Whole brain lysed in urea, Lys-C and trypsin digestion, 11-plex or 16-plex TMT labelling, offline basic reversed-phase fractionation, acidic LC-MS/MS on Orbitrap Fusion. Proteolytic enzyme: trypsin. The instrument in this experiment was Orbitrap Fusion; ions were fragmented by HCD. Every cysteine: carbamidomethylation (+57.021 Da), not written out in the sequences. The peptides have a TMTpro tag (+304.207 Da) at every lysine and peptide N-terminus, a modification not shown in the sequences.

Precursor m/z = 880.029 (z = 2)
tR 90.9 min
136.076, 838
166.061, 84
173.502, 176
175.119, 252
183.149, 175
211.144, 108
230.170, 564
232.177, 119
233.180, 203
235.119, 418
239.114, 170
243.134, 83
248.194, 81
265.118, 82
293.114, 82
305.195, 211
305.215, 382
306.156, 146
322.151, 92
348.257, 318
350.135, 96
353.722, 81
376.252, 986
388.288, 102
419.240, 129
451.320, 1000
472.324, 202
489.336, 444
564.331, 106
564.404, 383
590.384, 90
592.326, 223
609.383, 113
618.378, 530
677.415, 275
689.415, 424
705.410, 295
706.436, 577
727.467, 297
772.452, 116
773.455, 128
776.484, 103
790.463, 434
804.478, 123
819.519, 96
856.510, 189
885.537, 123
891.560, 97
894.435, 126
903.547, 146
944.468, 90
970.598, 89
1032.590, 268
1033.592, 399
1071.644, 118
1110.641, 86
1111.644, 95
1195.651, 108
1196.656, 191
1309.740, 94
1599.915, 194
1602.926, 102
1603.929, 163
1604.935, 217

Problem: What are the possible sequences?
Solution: ALEATIEYIK (confidence 0.99)

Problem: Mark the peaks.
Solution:
  451.320 y1
  564.404 y2
  727.467 y3
  856.510 y4
  376.252 b1
  489.336 b2
  618.378 b3
  689.415 b4
  790.463 b5
  903.547 b6
  1032.590 b7
  1195.651 b8
  772.452 b5-H2O
  885.537 b6-H2O
  348.257 a1
  590.384 a3
  243.134 LE internal
  265.118 EY-CO internal
  293.114 EY internal
  136.076 Y immonium
  305.215 cleaved tag

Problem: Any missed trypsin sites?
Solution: None present.

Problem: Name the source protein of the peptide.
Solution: Talin 2 (Tln2, D3ZA84), residues 2148 to 2157 (not unique: other genes encoding it, 1).